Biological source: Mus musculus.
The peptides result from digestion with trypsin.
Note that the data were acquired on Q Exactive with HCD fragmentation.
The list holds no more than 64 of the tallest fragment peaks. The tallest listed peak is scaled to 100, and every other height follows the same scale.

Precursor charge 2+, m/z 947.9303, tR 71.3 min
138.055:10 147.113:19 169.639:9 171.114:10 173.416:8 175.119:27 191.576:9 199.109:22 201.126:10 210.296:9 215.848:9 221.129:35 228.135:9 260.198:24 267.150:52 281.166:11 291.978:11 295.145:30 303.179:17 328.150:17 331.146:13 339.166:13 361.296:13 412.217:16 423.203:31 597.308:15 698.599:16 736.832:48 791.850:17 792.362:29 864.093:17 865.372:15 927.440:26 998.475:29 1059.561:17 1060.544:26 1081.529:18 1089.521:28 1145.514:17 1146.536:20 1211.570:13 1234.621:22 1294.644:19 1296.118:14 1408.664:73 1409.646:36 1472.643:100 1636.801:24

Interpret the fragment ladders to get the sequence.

The precursor's neutral mass is 1893.846 Da, given m/z 947.9303 and charge 2+.

The y series is read from the C-terminus and starts from water plus a proton (19.018):
y1 175.119: +156.101 = R
y2 303.179: +128.060 = Q
y4 597.308: +294.129 = possibly F + F
y ion 927.440: +330.132 = residues not identified by this step
y ion 998.475: +71.035 = A
y ion 1145.514: +147.039 = M(+15.99)
y ion 1472.643: +327.129 = residues not identified by this step
What remains between the final y ion and the whole peptide (MH+)? 422.21 = residues not identified by this step

Series: b; read from: N-terminus; start: a proton (1.007):
b2 295.145: +294.138 = possibly F + F
b3 423.203: +128.058 = Q

Together the steps give [294.138 Da]Q[327.129 Da]M[+15.9949]A[330.132 Da][294.129 Da]QR, with each open stretch written as its mass.

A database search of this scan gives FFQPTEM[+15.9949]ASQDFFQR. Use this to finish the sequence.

Gap 294.138 -> FF (294.137)
Gap 327.129 -> PTE (327.143)
Gap 330.132 -> SQD (330.118)
Gap 294.129 -> FF (294.137)
Total: 1893.836 Da calculated, 1893.846 Da from the precursor.

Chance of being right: 99%
Peaks accounted for: 175.12 y1, 267.15 a2, 295.15 b2, 303.18 y2, 328.15 internal-PTE, 423.20 b3, 597.31 y4, 736.83 y12²⁺, 791.85 y13-H2O²⁺, 865.37 y14-H2O²⁺, 927.44 y7, 998.48 y8, 1145.51 y9, 1472.64 y12